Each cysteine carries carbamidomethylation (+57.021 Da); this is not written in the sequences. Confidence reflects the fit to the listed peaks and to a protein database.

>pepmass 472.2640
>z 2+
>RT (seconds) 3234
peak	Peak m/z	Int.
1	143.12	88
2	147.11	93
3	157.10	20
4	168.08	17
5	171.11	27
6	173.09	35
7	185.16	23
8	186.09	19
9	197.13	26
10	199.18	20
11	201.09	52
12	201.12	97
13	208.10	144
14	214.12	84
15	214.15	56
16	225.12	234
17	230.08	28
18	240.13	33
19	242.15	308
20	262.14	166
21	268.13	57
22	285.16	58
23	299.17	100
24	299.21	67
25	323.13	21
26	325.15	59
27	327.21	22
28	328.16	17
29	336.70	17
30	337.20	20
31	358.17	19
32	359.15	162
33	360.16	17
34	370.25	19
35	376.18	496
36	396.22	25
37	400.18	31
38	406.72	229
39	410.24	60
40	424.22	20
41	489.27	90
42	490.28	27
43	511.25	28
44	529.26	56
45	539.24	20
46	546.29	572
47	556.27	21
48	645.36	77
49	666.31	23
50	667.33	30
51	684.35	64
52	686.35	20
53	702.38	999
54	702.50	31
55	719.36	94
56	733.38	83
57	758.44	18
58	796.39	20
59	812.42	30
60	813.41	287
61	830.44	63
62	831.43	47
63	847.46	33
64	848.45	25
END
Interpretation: LQGVGINDK - 0.99
Calculated mass: 942.5134 Da; Mass error: +0.0 ppm; Cleavages seen: 8 of 8; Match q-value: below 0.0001; From protein: DNA-directed RNA polymerase subunit beta' (rpoC, Q6MJ10); Residues: 1223-1231
Assigned peaks: 702.38 y7, 546.29 y5, 376.18 y3, 242.15 b2, 813.41 y8-NH3, 225.12 b2-NH3, 406.72 y8-H2O++, 262.14 y2, 359.15 y3-NH3, 299.17 b3, 147.11 y1, 489.27 y4, 143.12 GI-CO internal, 214.12 GVG internal, 645.36 y6, 830.44 y8, 285.16 QGV internal, 214.15 a2, 529.26 y5-NH3, 400.18 GIND internal, 812.42 y8-H2O, 230.08 ND internal, 171.11 GI internal, 327.21 GVGI internal, 157.10 GV internal, 358.17 y3-H2O, 186.09 QG internal

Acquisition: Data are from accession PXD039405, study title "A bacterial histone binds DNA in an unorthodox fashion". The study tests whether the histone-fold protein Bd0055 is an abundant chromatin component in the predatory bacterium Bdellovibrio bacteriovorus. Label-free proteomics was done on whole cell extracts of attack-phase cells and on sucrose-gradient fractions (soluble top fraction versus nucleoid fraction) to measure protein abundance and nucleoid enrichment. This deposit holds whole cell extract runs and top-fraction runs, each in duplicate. Sample details: organism: Bdellovibrio bacteriovorus; material: cells; extract: whole cell extract; method: Q Exactive, HCD, 120 min gradient. Peptides were generated by digestion with trypsin. The peptide ions were fragmented by HCD.